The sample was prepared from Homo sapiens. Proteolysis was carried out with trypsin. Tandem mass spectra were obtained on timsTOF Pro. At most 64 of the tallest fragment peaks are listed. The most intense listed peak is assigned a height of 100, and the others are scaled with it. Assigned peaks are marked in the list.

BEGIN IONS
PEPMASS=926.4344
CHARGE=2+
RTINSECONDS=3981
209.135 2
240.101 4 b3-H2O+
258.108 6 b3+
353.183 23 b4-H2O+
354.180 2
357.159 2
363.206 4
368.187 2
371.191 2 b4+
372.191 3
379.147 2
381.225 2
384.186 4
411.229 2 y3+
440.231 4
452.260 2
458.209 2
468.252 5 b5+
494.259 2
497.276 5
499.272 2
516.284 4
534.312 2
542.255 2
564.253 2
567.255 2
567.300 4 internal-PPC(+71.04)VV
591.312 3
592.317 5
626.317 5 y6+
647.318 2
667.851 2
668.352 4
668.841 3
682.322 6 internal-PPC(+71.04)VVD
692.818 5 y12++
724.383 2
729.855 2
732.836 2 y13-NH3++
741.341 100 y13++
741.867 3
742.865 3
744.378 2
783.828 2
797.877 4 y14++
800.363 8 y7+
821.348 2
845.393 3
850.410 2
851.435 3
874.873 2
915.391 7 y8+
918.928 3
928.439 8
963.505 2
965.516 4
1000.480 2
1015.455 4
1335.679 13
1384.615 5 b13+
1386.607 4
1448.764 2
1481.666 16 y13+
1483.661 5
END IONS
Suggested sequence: (+42.01)-AGSLPPC(+71.04)VVDC(+71.04)GTGYTK (prob. 99%)
Calculated mass: 1850.8543 Da
Precursor error: -0.0 ppm
Share of listed intensity explained: 58%
Bonds covered: 8 of 16
Protein: Actin-related protein 3B (ACTR3B, Q9P1U1)
Species: Homo sapiens
Observed mass: 1850.854 Da
Residues whose order the peaks leave open: A1-S3, P6-V9, G12-T13, Y15-K17